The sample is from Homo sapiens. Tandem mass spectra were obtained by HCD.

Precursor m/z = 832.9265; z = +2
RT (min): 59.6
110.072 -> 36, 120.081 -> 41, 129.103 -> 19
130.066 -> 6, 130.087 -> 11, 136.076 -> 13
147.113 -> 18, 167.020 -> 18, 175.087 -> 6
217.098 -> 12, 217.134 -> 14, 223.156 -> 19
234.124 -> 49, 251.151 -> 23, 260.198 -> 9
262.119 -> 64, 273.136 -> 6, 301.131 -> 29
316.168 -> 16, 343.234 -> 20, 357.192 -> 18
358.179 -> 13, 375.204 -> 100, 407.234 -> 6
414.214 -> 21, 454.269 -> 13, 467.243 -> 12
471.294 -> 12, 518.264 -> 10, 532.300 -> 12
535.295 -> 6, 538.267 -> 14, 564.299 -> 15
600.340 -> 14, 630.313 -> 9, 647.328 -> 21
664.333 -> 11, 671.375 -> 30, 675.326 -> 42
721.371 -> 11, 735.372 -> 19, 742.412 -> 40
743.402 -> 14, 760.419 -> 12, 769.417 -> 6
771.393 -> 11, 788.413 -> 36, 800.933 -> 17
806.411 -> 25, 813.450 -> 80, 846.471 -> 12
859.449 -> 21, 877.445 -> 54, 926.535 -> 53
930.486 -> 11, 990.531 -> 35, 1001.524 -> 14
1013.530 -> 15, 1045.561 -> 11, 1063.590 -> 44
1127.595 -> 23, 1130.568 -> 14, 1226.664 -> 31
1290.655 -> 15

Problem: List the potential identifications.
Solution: NFLYHLAAAEQM(ox)LK
How sure: 0.99
Not ruled out: none close

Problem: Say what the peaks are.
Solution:
110.07 Imm-H
120.08 Imm-F
129.10 y1-H2O
130.09 y1-NH3
136.08 Imm-Y
147.11 y1
223.16 internal HL-CO
234.12 a2
251.15 internal HL
260.20 y2
262.12 b2
273.14 internal YH-CO
301.13 internal YH
343.23 y3-CH4SO
357.19 b3-H2O
358.18 b3-NH3
375.20 b3
407.23 y3
414.21 internal LYH
471.29 y4-CH4SO
518.26 y4-NH3
532.30 y10-CH4SO++
535.30 y4
538.27 b4
564.30 y10++
600.34 y5-CH4SO
647.33 a5
664.33 y5
671.38 y6-CH4SO
675.33 b5
735.37 y6
742.41 y7-CH4SO
760.42 a6
788.41 b6
800.93 p-CH4SO++
806.41 y7
813.45 y8-CH4SO
859.45 b7
877.45 y8
926.54 y9-CH4SO
930.49 b8
990.53 y9
1001.52 b9
1063.59 y10-CH4SO
1127.60 y10
1130.57 b10
1226.66 y11-CH4SO
1290.66 y11

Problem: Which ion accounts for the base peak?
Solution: m/z 375.204, ion b3, the first 3 residues (NFL), charge 1+.

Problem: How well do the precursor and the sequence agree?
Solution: Error -0.5 ppm vs. calculated m/z 832.9269.

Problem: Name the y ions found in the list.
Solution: y1, y2, y3, y4, y5, y6, y7, y8, y9, y10 and y11.